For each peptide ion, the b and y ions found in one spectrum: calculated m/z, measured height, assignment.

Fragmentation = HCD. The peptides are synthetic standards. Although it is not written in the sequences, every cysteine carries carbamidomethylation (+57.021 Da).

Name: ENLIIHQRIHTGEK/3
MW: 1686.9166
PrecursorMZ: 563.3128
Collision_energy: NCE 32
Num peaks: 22
147.113 11 y1
244.093 29 b2
276.155 1 y2
333.177 8 y3
357.177 13 b3
420.738 3 y7(2+)
434.225 16 y4
470.261 1 b4
484.767 15 y8(2+)
553.297 75 y9(2+)
571.283 6 y5
609.839 100 y10(2+)
666.381 67 y11(2+)
684.367 2 y6
706.891 1 b12(2+)
722.923 39 y12(2+)
771.413 6 b13(2+)
779.944 10 y13(2+)
840.469 5 y7
968.527 10 y8
1105.586 6 y9
1218.670 1 y10

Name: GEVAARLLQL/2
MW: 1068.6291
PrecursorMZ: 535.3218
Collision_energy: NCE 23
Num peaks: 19
132.102 20 y1
187.071 47 b2
260.160 43 y2
286.140 44 b3
349.203 4 b7(2+)
357.177 18 b4
373.245 7 y3
405.745 15 b8(2+)
428.214 6 b5
442.290 29 y8(2+)
469.775 59 b9(2+)
584.315 9 b6
642.430 17 y5
697.399 18 b7
713.467 46 y6
784.504 100 y7
810.483 100 b8
883.572 37 y8
938.542 27 b9

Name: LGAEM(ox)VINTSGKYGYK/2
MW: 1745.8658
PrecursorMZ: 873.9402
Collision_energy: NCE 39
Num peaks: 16
147.113 56 y1
171.113 95 b2
242.150 59 b3
310.176 33 y2
367.198 70 y3
371.193 33 b4
518.228 29 b5
530.261 100 y4
617.296 15 b6
658.356 30 y5
715.377 40 y6
802.409 43 y7
903.457 37 y8
1017.500 67 y9
1130.584 57 y10
1229.652 12 y11

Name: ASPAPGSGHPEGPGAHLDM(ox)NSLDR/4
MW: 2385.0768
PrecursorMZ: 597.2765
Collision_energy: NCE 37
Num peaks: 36
159.076 41 b2
175.119 59 y1
256.129 17 b3
290.146 6 y2
327.166 8 b4
403.230 5 y3
481.241 6 b6
490.262 9 y4
542.251 21 y15(3+)
558.759 18 y9(2+)
587.937 5 y16(3+)
594.277 4 y10(2+)
600.276 3 b14(2+)
604.305 23 y5
622.788 2 y11(2+)
625.294 3 b8
635.955 4 y18(3+)
654.962 21 y19(3+)
671.314 18 y12(2+)
687.313 100 y20(3+)
699.825 41 y13(2+)
704.324 2 b16(2+)
710.992 13 y21(3+)
751.340 16 y6
762.353 2 b9
764.346 11 y14(2+)
812.873 72 y15(2+)
818.379 2 b18(2+)
866.367 38 y7
881.402 4 y16(2+)
909.913 2 y17(2+)
979.451 25 y8
981.940 5 y19(2+)
1030.466 4 y20(2+)
1116.510 7 y9
1624.738 2 y15

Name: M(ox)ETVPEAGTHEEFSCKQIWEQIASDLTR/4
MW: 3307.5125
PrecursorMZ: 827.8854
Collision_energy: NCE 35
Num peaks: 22
175.119 29 y1
276.167 9 y2
277.085 100 b2
378.133 47 b3
389.251 39 y3
477.201 8 b4
504.278 10 y4
591.310 40 y5
662.347 93 y6
775.431 50 y7
869.415 4 y22(3+)
874.443 4 y14(2+)
903.489 54 y8
912.429 5 y23(3+)
944.780 21 y24(3+)
1032.532 54 y9
1056.015 7 y17(2+)
1120.536 6 y18(2+)
1218.611 72 y10
1331.695 24 y11
1416.667 6 y24(2+)
1459.754 13 y12

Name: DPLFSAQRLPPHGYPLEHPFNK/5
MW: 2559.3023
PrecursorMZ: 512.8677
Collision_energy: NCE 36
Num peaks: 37
131.081 3 y2(2+)
147.113 57 y1
213.087 53 b2
253.142 56 y4(2+)
261.156 44 y2
321.672 15 y5(2+)
326.171 25 b3
382.198 1 y9(3+)
386.193 2 y6(2+)
408.224 18 y3
442.735 2 y7(2+)
446.891 2 y11(3+)
458.238 7 b8(2+)
491.261 54 y8(2+)
505.277 100 y4
511.593 13 y13(3+)
514.780 6 b9(2+)
527.272 2 b14(3+)
563.306 4 b10(2+)
572.793 3 y9(2+)
597.318 2 b16(3+)
601.304 14 y10(2+)
642.336 11 y5
644.008 4 y16(3+)
667.687 9 y17(3+)
669.833 12 y11(2+)
696.697 30 y18(3+)
718.359 7 y12(2+)
745.720 12 y19(3+)
766.886 6 y13(2+)
767.392 5 b20(3+)
771.378 8 y6
783.415 3 y20(3+)
790.404 3 b14(2+)
884.462 4 y7
981.515 17 y8
1201.600 3 y10

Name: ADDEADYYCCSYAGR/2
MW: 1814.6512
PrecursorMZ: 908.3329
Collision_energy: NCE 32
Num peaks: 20
175.119 7 y1
187.071 15 b2
232.140 16 y2
302.098 31 b3
303.178 17 y3
431.141 25 b4
437.171 2 y7(2+)
466.241 13 y4
502.178 5 b5
553.273 17 y5
617.205 9 b6
713.304 25 y6
780.268 4 b7
873.334 68 y7
1036.397 100 y8
1199.461 65 y9
1314.488 67 y10
1385.525 42 y11
1514.568 6 y12
1629.594 3 y13

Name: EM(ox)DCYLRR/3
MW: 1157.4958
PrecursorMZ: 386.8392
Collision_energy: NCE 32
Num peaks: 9
166.114 2 y2(2+)
175.119 26 y1
222.656 6 y3(2+)
304.187 22 y4(2+)
384.203 79 y5(2+)
441.716 100 y6(2+)
444.304 2 y3
515.234 2 y7(2+)
607.367 1 y4